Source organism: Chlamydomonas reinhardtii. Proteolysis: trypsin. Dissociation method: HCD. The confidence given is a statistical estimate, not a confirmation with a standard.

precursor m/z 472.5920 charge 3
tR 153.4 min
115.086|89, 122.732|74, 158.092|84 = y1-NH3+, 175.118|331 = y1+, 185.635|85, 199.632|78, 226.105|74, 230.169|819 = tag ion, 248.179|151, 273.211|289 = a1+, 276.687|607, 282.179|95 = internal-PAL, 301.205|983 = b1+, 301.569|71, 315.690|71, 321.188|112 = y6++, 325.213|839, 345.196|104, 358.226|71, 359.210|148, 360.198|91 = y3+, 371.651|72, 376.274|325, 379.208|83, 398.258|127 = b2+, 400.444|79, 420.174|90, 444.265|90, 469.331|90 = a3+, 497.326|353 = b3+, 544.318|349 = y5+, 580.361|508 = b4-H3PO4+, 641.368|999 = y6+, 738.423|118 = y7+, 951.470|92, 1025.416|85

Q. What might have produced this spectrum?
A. [+229.1629]-APVT[+79.9663]PPALANR
Posterior probability: 0.99

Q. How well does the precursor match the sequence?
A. That is an error of +0.4 ppm, since the calculated m/z is 472.5918.

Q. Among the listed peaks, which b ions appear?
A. b1, b2 and b3.

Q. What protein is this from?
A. Uncharacterized protein (CHLRE_07g356050v5, A0A2K3DLM3), residues 56 to 66.

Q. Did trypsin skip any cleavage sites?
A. Zero.